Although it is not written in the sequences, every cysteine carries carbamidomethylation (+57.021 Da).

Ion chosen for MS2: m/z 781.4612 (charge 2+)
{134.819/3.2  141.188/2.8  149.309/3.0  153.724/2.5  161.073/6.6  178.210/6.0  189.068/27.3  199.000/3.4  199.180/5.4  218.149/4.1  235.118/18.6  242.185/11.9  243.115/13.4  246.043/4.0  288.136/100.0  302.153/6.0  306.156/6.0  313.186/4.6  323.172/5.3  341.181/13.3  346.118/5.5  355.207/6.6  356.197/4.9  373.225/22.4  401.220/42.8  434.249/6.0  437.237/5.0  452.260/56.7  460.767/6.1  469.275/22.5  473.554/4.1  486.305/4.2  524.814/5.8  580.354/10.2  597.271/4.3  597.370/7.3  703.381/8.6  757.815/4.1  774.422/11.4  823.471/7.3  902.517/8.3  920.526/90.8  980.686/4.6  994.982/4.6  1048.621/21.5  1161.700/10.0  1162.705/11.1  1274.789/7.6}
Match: GMVIIKPGSVKPHAK
Confidence: near certain
Modified residues: none; Monoisotopic mass: 1560.9174 Da; Bond coverage: 10 of 14; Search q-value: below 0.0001; Protein match: Elongation factor Tu (tuf, A5FIJ9)
Peak assignments:
161.073 → a2
189.068 → b2
218.149 → y2
235.118 → internal PH
242.185 → internal IK
288.136 → b3
306.156 → internal PHA
341.181 → internal PGSV
355.207 → y3
373.225 → a4
401.220 → b4
434.249 → y4-H2O
452.260 → y4
460.767 → y9 2+
469.275 → internal PGSVK
524.814 → y10 2+
580.354 → y5
823.471 → y8
902.517 → y9-H2O
920.526 → y9
1048.621 → y10
1161.700 → y11
1162.705 → y11 M+1
1274.789 → y12

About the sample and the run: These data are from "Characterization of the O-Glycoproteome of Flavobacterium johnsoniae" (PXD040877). Material from Flavobacterium johnsoniae UW101 was analysed. Experimental condition: strain: UW101; material: soluble fraction; extract: SDS-PAGE gel bands, trypsin digest. Digestion was done with trypsin. Instrument: Orbitrap Fusion Lumos.